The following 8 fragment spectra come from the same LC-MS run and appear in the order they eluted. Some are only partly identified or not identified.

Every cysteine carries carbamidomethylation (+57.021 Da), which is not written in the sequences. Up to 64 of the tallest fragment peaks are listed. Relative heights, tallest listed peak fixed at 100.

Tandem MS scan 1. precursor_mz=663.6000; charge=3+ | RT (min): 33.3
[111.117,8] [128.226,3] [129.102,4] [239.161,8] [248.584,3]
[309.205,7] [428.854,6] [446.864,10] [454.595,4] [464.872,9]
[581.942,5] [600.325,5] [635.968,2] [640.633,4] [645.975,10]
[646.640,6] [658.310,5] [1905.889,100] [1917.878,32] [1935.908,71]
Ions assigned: none
Matches: no reliable match
Observed mass: 1987.778 Da

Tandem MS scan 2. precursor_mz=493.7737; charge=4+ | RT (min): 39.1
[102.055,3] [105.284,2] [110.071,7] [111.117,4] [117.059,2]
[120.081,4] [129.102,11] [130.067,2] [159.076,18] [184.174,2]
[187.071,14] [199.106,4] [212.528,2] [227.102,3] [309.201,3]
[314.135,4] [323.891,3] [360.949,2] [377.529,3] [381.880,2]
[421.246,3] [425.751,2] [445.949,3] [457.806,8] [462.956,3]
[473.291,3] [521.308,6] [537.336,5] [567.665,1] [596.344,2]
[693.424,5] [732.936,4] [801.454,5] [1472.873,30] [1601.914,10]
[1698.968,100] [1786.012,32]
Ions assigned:
473.29  y8²⁺
537.34  y9²⁺
693.42  y12²⁺
1472.87  y13
1601.91  y14
801.45  y14²⁺
1698.97  y15
1786.01  y16
187.07  b2
159.08  a2
199.11  int(PE-CO)
227.10  int(PE)
314.14  int(SPE)
102.06  immonium E
110.07  immonium H
Matches:
1. DASPESPSKKGPIPIRRH [probable, 90%]
Calculated mass: 1971.0650 Da
Species: Homo sapiens
Observed mass: 1971.066 Da

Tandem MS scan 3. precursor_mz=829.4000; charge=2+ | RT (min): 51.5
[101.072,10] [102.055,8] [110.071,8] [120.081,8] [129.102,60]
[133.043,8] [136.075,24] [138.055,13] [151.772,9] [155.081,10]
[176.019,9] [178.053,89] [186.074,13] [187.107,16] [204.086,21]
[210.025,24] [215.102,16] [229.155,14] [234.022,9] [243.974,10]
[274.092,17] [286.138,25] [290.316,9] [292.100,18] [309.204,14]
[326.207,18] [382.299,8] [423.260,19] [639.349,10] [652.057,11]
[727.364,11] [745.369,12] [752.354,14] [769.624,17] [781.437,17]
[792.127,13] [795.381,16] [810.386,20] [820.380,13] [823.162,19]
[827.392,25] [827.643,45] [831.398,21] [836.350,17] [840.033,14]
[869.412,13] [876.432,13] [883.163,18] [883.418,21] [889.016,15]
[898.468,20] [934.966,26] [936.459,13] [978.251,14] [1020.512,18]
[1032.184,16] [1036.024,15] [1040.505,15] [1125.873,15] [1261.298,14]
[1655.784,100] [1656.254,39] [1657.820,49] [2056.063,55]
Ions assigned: none
Matches: unknown
Observed mass: 1656.785 Da

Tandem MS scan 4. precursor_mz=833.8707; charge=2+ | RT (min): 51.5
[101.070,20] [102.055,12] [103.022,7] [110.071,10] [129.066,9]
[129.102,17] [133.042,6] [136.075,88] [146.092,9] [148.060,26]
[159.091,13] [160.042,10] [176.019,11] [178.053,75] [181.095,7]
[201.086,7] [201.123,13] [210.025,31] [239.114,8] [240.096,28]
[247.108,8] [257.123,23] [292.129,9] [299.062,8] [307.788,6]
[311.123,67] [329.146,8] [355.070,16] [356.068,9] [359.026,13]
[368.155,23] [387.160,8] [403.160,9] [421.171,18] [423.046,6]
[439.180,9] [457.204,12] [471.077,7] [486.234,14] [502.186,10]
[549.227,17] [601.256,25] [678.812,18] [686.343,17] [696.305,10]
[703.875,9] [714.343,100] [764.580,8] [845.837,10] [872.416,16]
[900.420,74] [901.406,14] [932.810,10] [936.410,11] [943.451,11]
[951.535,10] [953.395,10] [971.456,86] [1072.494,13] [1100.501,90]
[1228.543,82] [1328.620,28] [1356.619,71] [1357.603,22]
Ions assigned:
148.06  y1
311.12  y2
439.18  y3
953.40  y7
502.19  b4
601.26  b5
714.34  b6
900.42  b7
971.46  b8
486.23  b8²⁺
1100.50  b9
1228.54  b10
1356.62  b11
678.81  b11²⁺
421.17  y3-H2O
549.23  y4-H2O
686.34  a6
1328.62  a11
201.09  int(AE)
257.12  int(QQ)
292.13  int(QY)
329.15  int(AEQ)
387.16  int(DDR)
457.20  int(AEQQ)
101.07  immonium Q
102.06  immonium E
136.08  immonium Y
159.09  immonium W
Matches:
1. DDDRVIWAEQQYE [secure, 99%]
Calculated mass: 1665.7271 Da
Species: Homo sapiens
Observed mass: 1665.727 Da

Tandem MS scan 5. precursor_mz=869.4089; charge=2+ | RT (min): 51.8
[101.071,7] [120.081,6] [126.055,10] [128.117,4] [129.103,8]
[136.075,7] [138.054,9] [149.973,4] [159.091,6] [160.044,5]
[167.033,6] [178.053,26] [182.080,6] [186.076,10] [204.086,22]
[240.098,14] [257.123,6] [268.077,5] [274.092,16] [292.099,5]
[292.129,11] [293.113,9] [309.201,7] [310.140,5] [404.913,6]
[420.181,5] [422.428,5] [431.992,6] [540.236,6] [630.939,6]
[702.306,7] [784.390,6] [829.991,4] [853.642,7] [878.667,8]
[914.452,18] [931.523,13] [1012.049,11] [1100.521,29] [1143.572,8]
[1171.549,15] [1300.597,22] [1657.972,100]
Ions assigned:
182.08  y1
310.14  y2
702.31  b6
914.45  b8
1100.52  b9
1171.55  b10
1300.60  b11
292.13  y2-H2O
293.11  y2-NH3
420.18  y3-H2O
1143.57  a10
101.07  immonium Q
136.08  immonium Y
159.09  immonium W
Matches:
1. LSDDDRVIWAEQQY [probable, 90%]
Calculated mass: 1736.8006 Da
Species: Homo sapiens
Observed mass: 1736.803 Da

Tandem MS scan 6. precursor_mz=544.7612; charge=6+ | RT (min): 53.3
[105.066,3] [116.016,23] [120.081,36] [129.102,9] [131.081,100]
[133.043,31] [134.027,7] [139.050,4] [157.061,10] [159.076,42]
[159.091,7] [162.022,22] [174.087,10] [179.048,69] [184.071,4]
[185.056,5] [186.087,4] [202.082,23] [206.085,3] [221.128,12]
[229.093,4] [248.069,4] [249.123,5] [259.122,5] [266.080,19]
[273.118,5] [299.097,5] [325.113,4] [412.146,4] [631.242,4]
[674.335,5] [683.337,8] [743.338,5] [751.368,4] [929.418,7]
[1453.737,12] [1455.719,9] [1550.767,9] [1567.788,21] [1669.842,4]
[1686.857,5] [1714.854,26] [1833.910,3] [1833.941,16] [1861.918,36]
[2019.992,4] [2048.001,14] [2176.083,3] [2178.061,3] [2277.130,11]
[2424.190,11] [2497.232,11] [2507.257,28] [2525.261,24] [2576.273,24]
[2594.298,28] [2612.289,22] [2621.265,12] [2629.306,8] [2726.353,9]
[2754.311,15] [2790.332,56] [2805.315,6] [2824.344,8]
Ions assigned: none
Matches: no confident match
Observed mass: 3262.524 Da

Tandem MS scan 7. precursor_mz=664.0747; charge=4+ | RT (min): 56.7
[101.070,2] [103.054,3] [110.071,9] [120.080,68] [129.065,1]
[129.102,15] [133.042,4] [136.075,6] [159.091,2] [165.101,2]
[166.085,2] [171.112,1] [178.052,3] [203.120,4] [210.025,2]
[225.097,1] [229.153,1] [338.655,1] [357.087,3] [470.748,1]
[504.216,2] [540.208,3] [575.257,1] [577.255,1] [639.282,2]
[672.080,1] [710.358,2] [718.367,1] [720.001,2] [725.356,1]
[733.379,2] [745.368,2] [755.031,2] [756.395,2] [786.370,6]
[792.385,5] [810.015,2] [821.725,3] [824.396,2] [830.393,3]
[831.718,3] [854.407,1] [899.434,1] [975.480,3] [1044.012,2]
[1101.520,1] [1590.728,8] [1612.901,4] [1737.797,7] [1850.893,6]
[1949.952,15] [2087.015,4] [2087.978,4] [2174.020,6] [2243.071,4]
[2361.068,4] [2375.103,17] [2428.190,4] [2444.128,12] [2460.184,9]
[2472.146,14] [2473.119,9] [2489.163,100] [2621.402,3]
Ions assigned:
165.10  y1
504.22  b4
575.26  b5
338.66  b6²⁺
1590.73  b14
1737.80  b15
1850.89  b16
1949.95  b17
975.48  b17²⁺
2087.02  b18
1044.01  b18²⁺
2174.02  b19
725.36  b19³⁺
2375.10  b21
792.39  b21³⁺
2489.16  b22
830.39  b22³⁺
899.43  y8-NH3
2243.07  b20-H2O
2472.15  b22-NH3
225.10  int(HS)
101.07  immonium Q
110.07  immonium H
120.08  immonium F
133.04  immonium C(cam)
Matches:
1. KCNTATCATQRLANFLVHSSNNF-(amid) [secure, 99%]
Calculated mass: 2652.2649 Da
Species: Homo sapiens
Observed mass: 2652.270 Da

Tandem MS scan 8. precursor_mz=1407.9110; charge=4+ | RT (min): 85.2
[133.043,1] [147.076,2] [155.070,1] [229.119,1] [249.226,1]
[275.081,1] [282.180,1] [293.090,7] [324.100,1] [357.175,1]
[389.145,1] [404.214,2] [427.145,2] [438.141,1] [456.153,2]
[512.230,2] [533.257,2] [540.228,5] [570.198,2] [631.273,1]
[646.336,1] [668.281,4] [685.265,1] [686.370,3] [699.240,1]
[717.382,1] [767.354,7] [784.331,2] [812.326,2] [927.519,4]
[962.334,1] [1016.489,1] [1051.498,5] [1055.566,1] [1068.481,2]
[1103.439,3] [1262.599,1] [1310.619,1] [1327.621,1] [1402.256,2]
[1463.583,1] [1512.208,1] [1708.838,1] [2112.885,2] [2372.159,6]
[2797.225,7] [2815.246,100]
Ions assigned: none
Matches: none found
Observed mass: 5627.615 Da

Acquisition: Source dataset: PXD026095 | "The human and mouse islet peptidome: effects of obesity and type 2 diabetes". Species in the dataset: Homo sapiens and Mus musculus. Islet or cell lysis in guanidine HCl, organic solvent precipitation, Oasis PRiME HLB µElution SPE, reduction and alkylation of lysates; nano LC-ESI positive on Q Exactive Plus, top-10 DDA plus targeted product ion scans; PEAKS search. No digest: the peptides were measured without adding a protease.